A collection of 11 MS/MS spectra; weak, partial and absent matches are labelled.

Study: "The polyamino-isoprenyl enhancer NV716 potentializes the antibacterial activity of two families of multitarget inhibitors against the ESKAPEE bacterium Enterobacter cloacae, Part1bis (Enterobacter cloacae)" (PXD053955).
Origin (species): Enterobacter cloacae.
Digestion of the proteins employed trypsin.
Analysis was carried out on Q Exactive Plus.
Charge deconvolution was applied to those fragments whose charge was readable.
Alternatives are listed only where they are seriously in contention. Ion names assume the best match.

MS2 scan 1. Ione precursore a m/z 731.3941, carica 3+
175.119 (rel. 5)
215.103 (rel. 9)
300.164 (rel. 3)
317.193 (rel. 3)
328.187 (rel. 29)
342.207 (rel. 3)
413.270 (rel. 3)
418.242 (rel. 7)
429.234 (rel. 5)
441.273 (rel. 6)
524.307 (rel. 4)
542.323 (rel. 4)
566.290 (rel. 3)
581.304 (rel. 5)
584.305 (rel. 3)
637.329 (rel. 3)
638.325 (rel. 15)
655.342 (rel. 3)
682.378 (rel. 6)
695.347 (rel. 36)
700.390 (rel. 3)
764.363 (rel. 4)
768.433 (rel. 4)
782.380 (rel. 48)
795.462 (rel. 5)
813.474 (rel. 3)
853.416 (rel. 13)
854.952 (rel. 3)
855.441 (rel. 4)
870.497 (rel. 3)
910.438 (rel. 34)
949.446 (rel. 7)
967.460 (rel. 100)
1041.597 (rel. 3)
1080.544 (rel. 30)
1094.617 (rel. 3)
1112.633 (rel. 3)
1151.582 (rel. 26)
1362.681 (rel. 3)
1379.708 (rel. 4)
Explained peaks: 175.119 [y1 +R], 317.193 [y3 +AA], 418.242 [y4 +T], 581.304 [y5 +Y], 638.325 [y6 +G], 695.347 [y7 +G], 782.380 [y8 +S], 853.416 [y9 +A], 910.438 [y10 +G], 967.460 [y11 +G], 1080.544 [y12 +L], 1151.582 [y13 +A], 1379.708 [y15 +GK[+43.0058]], 215.103 [b2 +VD], 328.187 [b3 +I], 441.273 [b4 +I], 542.323 [b5 +T], 700.390 [b7 +GT], 813.474 [b8 +L], 870.497 [b9 +G], 1041.597 [b10 +K[+43.0058]], 1112.633 [b11 +A], 300.164 [y3-17], 764.363 [y8-18], 949.446 [y11-18], 1362.681 [y15-17], 524.307 [b5-18], 682.378 [b7-18], 795.462 [b8-18], 1094.617 [b11-18]
Possible sequences:
- VDIITGTLGK[+43.0058]ALGGASGGYTAAR, probability 0.90
Elemental formula: C94H158N28O32
Intensity explained: 93%
Bond coverage: 19 of 22
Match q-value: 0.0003
Observed mass: 2191.160 Da
Residues the ladder does not order: V1-D2, G6-T7

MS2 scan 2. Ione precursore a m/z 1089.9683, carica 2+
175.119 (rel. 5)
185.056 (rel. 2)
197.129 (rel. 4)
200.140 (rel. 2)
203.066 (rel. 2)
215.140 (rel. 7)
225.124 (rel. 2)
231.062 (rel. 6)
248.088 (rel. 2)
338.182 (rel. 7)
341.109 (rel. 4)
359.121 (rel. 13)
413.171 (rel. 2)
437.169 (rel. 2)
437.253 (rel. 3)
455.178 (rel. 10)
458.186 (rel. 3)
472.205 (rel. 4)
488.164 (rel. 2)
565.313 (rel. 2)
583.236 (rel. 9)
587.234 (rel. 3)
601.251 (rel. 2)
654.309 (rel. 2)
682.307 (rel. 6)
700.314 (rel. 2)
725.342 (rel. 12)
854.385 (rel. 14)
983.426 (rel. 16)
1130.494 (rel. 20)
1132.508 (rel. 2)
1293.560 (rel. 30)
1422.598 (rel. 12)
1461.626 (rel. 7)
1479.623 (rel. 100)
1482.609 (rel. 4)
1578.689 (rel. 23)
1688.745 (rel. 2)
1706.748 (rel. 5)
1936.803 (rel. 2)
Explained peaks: 175.119 [y1 +R], 338.182 [y2 +Y], 437.253 [y3 +V], 565.313 [y4 +Q], 725.342 [y5 +C[+57.0215]], 854.385 [y6 +E], 983.426 [y7 +E], 1130.494 [y8 +F], 1293.560 [y9 +Y], 1422.598 [y10 +E], 1479.623 [y11 +G], 1578.689 [y12 +V], 1706.748 [y13 +Q], 1936.803 [y15 +N[+0.9840]D], 601.251 [b5], 700.314 [b6 +V], 1461.626 [y11-18], 1688.745 [y13-18], 225.124 [b2-18], 455.178 [b4-18], 583.236 [b5-18], 682.307 [b6-18], 215.140 [a2], 203.066 [internal N[+0.9840]D-28], 231.062 [internal N[+0.9840]D], 359.121 [internal N[+0.9840]DQ], 458.186 [internal N[+0.9840]DQV], 472.205 [internal IN[+0.9840]DQ]
Possible sequences:
- EIN[+0.9840]DQVGEYFEEC[+57.0215]QVYR, probability 0.95
Elemental formula: C94H135N23O35S
Intensity explained: 92%
Bond coverage: 14 of 16
Observed mass: 2177.922 Da
Residues the ladder does not order: E1-I2, N3-D4

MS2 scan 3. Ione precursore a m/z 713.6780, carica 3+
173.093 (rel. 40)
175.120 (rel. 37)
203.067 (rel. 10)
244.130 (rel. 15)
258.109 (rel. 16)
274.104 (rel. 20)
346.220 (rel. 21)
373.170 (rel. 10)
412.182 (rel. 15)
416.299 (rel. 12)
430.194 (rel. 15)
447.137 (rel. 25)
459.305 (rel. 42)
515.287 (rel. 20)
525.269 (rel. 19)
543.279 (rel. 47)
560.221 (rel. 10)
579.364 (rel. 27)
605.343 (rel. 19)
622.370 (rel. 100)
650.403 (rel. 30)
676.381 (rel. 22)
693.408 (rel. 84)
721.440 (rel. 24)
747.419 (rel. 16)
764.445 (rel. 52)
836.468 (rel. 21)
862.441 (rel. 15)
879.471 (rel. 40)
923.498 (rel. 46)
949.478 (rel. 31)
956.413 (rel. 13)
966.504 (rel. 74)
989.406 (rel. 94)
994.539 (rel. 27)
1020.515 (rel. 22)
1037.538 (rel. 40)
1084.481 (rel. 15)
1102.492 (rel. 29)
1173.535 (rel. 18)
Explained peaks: 175.120 [y1 +R], 346.220 [y2 +K[+43.0058]], 459.305 [y3 +L], 622.370 [y4 +Y], 693.408 [y5 +A], 764.445 [y6 +A], 879.471 [y7 +D], 966.504 [y8 +S], 1037.538 [y9 +A], 173.093 [b2 +TA], 244.130 [b3 +A], 373.170 [b4 +E], 430.194 [b5 +G], 543.279 [b6 +I], 989.406 [b10], 1102.492 [b11 +L], 1173.535 [b12 +A], 605.343 [y4-17], 676.381 [y5-17], 747.419 [y6-17], 862.441 [y7-17], 949.478 [y8-17], 1020.515 [y9-17], 412.182 [b5-18], 525.269 [b6-18], 1084.481 [b11-18], 515.287 [a6], 203.067 [internal SD], 258.109 [internal AEG], 274.104 [internal ASD], 447.137 [internal SEDD]
Possible sequences:
- TAAEGISEDDLASDAAYLK[+43.0058]R, probability 0.90
Elemental formula: C89H143N25O36
Intensity explained: 83%
Bond coverage: 15 of 19
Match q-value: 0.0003
Protein match: Ribonuclease G (rnG, A0A6S5JRH5)
Observed mass: 2138.012 Da
Residues the ladder does not order: T1-A2, S7-D10

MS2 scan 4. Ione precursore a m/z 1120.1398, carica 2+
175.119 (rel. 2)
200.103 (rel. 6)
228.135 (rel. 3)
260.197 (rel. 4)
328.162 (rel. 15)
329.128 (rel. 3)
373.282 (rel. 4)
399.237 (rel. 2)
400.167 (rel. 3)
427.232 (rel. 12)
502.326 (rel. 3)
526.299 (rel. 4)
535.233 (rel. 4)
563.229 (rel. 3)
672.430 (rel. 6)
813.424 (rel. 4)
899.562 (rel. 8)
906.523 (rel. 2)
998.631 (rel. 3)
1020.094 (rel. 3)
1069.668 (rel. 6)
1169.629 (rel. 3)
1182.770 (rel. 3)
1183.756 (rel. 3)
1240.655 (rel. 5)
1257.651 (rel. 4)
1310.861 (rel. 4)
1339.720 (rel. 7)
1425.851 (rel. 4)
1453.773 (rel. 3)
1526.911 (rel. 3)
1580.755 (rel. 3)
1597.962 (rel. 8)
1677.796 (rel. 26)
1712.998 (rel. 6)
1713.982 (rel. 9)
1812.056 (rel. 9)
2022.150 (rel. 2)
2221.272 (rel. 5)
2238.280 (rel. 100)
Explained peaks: 260.197 [y2 +LK], 373.282 [y3 +I], 502.326 [y4 +E], 672.430 [y6 +GL], 899.562 [y8 +NI], 998.631 [y9 +V], 1069.668 [y10 +A], 1310.861 [y12 +KL], 1425.851 [y13 +D], 1526.911 [y14 +T], 1597.962 [y15 +A], 1712.998 [y16 +D], 1812.056 [y17 +V], 906.523 [y17^2+], 1020.094 [y19^2+ +QV], 200.103 [b2 +AQ], 328.162 [b3 +Q], 427.232 [b4 +V], 526.299 [b5 +V], 813.424 [b8 +DAT], 1169.629 [b11 +DKL], 1240.655 [b12 +A], 1339.720 [b13 +V], 1453.773 [b14 +N], 2022.150 [y19-17], 399.237 [a4], 2238.280 [precursor], 228.135 [internal QV]
Possible sequences:
- AQQVVDATDKLAVNIGLEILK via the M+1 peak, probability 0.99
Elemental formula: C99H172N26O32
Intensity explained: 78%
Bond coverage: 16 of 20
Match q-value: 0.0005
Observed mass: 2238.265 Da (M+1 peak)
Residues the ladder does not order: A1-Q2, K10-L11, G16-L17, L20-K21

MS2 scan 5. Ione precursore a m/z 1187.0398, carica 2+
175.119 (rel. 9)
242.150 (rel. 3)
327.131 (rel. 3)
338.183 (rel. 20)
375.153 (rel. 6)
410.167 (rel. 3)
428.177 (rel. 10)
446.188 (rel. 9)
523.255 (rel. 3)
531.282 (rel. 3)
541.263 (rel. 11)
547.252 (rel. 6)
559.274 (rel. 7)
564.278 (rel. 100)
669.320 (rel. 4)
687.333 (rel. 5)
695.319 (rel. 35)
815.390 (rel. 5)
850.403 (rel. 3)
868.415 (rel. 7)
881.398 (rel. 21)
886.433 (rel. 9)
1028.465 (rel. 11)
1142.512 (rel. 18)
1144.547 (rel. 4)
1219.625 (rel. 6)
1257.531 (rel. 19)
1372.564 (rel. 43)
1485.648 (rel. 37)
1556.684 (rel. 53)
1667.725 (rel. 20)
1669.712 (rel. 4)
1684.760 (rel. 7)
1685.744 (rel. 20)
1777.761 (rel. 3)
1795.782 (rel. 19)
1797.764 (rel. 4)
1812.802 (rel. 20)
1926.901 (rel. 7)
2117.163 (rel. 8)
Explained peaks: 175.119 [y1 +R], 338.183 [y2 +Y], 564.278 [y4 +PE], 695.319 [y5 +M], 881.398 [y6 +W], 1028.465 [y7 +F], 1142.512 [y8 +N], 1257.531 [y9 +D], 1372.564 [y10 +D], 1485.648 [y11 +I], 1556.684 [y12 +A], 1684.760 [y13 +Q], 1812.802 [y14 +Q], 375.153 [b4], 446.188 [b5 +A], 559.274 [b6 +L], 687.333 [b7 +Q], 815.390 [b8 +Q], 886.433 [b9 +A], 547.252 [y4-17], 1667.725 [y13-17], 1795.782 [y14-17], 428.177 [b5-18], 541.263 [b6-18], 669.320 [b7-18], 868.415 [b9-18], 531.282 [a6], 242.150 [internal LQ]
Possible sequences:
- TSADALQQAIDDNFWMPEYR via the M+2 peak, probability 0.99
Elemental formula: C104H151N27O35S
Intensity explained: 88%
Bond coverage: 15 of 19
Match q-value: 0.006
Observed mass: 2372.065 Da (M+2 peak)
Residues the ladder does not order: T1-D4, P17-E18

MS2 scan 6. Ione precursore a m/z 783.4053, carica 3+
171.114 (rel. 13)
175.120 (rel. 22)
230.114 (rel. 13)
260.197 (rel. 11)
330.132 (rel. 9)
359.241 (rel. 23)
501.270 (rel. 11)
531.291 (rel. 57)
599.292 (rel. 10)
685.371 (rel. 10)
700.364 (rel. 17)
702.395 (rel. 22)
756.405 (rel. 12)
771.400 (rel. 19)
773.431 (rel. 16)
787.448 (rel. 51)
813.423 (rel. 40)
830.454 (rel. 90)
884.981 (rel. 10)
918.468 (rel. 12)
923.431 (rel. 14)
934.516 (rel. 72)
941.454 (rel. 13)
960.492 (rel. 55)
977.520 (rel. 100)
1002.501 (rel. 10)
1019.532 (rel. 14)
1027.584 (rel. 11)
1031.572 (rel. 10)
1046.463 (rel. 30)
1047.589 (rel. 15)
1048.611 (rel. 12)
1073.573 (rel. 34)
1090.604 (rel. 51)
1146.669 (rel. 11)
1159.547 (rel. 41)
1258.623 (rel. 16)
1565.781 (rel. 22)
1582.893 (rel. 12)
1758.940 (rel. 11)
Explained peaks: 175.120 [y1 +R], 359.241 [y3 +LA], 531.291 [y5 +GD], 702.395 [y6 +K[+43.0058]], 773.431 [y7 +A], 830.454 [y8 +G], 977.520 [y9 +F], 1090.604 [y10 +I], 171.114 [b2 +AV], 501.270 [b5 +TQT], 700.364 [b7 +AQ], 771.400 [b8 +A], 1046.463 [b10 +C[+57.0215]D], 1159.547 [b11 +L], 1258.623 [b12 +V], 685.371 [y6-17], 756.405 [y7-17], 813.423 [y8-17], 960.492 [y9-17], 1073.573 [y10-17], 230.114 [internal TQ]
Possible sequences:
- AVTQTAQAC[+57.0215]DLVIFGAK[+43.0058]GDLAR, probability 0.90
Elemental formula: C100H166N30O33S
Intensity explained: 68%
Bond coverage: 14 of 21
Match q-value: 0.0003
Observed mass: 2347.194 Da
Residues the ladder does not order: A1-V2, T3-T5, A6-Q7, C9-D10, G18-D19, L20-A21

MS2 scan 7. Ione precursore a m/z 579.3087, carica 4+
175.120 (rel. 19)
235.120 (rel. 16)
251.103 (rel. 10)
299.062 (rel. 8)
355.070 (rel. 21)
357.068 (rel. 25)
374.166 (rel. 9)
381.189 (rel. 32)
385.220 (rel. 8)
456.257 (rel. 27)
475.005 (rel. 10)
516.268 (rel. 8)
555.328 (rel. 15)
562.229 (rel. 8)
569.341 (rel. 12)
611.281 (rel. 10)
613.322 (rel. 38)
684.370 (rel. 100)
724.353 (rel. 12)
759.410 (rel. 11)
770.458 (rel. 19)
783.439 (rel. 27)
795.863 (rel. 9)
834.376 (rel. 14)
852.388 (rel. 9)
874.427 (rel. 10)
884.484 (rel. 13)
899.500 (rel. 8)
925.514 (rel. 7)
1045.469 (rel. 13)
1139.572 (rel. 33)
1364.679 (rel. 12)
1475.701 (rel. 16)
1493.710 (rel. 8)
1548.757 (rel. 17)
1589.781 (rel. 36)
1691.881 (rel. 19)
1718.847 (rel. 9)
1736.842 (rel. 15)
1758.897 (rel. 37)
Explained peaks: 175.120 [y1 +R], 516.268 [y4 +GHF], 613.322 [y5 +P], 1045.469 [y9], 1548.757 [y14], 1758.897 [y16 +PI], 456.257 [b4], 555.328 [b5 +V], 724.353 [y6-18]
Possible sequences:
- KNNVVPIGPLHVTSDEPGHFR via the M+1 peak, probability 0.90
Elemental formula: C103H161N31O30
Intensity explained: 25%
Bond coverage: 7 of 20
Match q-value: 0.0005
Observed mass: 2313.206 Da (M+1 peak)
Residues the ladder does not order: K1-V4, P6-I7, G8-V12, T13-E16, G18-F20

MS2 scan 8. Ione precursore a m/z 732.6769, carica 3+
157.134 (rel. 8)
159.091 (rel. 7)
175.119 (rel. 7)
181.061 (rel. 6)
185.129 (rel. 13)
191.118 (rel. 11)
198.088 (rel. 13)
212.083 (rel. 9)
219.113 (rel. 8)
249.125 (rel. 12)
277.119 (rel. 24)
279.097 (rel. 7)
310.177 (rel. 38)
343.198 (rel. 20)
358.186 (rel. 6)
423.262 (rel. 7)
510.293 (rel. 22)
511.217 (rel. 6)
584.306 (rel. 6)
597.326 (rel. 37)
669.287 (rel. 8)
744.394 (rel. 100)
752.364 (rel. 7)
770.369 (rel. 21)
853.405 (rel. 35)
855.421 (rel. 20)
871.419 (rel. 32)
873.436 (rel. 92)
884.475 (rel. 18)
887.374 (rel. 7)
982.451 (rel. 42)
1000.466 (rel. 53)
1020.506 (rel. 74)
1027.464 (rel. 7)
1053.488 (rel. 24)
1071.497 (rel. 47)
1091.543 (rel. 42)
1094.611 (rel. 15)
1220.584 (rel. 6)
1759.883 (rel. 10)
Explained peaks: 310.177 [y2 +YK], 423.262 [y3 +I], 510.293 [y4 +S], 597.326 [y5 +S], 744.394 [y6 +F], 873.436 [y7 +E], 1020.506 [y8 +F], 1091.543 [y9 +A], 1220.584 [y10 +E], 185.129 [b2 +LA], 855.421 [y7-18], 157.134 [a2], 191.118 [internal AF-28], 219.113 [internal AF], 249.125 [internal FE-28], 277.119 [internal FE], 511.217 [internal FEFS]
Possible sequences:
- LAGM[+57.0215]TGTADTEAFEFSSIYK, probability 0.20
- LAGMTGTAD[+57.0215]TEAFEFSSIYK, probability 0.10
Observed mass: 2195.009 Da

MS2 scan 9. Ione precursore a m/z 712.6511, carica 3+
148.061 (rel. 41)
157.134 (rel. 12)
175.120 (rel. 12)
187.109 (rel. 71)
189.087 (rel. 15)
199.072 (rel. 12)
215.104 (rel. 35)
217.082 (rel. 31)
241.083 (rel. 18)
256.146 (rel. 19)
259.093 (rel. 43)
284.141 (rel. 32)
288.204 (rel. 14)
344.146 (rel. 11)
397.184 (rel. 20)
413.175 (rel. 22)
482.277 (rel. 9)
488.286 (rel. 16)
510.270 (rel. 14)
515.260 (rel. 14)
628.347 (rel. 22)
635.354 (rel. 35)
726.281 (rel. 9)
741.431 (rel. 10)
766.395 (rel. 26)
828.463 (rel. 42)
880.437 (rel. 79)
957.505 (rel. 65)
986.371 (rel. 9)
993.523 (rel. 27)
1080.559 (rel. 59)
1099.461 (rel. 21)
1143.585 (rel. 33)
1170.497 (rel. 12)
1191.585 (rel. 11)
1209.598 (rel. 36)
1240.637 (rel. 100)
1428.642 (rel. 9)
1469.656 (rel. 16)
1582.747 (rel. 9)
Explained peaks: none made
Possible sequences: unassigned
Observed mass: 2134.931 Da

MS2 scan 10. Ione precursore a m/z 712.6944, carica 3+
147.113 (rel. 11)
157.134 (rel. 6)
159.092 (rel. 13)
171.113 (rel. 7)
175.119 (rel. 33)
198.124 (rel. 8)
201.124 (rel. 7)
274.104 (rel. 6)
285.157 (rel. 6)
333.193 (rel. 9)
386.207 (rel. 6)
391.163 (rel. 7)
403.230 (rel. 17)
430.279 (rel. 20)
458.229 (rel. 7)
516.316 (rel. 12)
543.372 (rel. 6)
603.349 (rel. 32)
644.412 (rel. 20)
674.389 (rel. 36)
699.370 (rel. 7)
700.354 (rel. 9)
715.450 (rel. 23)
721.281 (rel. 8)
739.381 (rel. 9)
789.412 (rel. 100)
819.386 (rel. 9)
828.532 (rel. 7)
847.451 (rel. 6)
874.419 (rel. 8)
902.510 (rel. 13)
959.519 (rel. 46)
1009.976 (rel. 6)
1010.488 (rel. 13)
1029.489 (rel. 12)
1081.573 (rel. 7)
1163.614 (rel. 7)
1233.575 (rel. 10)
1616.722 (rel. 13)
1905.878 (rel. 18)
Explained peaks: 175.119 [y1 +R], 403.230 [y3 +LD], 516.316 [y4 +I], 603.349 [y5 +S], 674.389 [y6 +A], 789.412 [y7 +D], 902.510 [y8 +I], 959.519 [y9 +G], 1163.614 [y11 +GF], 201.124 [b2 +LS], 458.229 [b5 +GEA], 699.370 [b7 +LQ], 1029.489 [b11], 1233.575 [b13 +FG], 386.207 [y3-17], 171.113 [internal GI], 274.104 [internal SGE], 391.163 [internal EGFG]
Possible sequences:
- LSGEALQGSEGFGIDASILDR via the M+1 peak, probability 0.99
Elemental formula: C91H147N25O34
Intensity explained: 61%
Bond coverage: 13 of 20
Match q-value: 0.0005
Protein match: Uridylate kinase (pyrH, A0ABD0BVX8)
Observed mass: 2135.061 Da (M+1 peak)
Residues the ladder does not order: L1-S2, G3-A5, L6-Q7, G8-E10, L19-D20

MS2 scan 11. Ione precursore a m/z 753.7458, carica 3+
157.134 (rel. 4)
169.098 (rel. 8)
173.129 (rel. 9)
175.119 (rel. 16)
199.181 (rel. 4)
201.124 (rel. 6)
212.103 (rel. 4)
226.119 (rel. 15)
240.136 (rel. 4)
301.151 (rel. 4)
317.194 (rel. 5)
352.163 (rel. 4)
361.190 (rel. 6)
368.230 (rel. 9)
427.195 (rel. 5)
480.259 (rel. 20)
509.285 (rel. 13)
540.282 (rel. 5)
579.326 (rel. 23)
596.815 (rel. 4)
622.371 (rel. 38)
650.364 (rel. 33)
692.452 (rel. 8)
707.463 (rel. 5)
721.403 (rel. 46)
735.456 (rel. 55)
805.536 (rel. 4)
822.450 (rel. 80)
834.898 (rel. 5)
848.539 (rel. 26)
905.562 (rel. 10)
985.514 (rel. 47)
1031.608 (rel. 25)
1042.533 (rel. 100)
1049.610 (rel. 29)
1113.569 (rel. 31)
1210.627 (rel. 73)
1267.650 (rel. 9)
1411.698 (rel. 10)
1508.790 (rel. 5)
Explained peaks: 175.119 [y1 +R], 317.194 [y3 +AA], 480.259 [y4 +Y], 579.326 [y5 +V], 650.364 [y6 +A], 721.403 [y7 +A], 822.450 [y8 +T], 985.514 [y9 +Y], 1042.533 [y10 +G], 1113.569 [y11 +A], 1210.627 [y12 +P], 1267.650 [y13 +G], 1411.698 [y15 +GS], 509.285 [b4], 622.371 [b5 +L], 735.456 [b6 +I], 368.230 [b6^2+], 848.539 [b7 +L], 905.562 [b8 +G], 1049.610 [b10 +SG], 596.815 [y12-18^2+], 1031.608 [b10-18], 707.463 [a6], 169.098 [internal PA], 226.119 [internal GPA]
Possible sequences:
- HSK[+43.0058]LLILGSGPAGYTAAVYAAR, probability 0.90
Elemental formula: C102H163N29O29
Intensity explained: 91%
Bond coverage: 17 of 21
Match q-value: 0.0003
Observed mass: 2258.216 Da
Residues the ladder does not order: H1-L4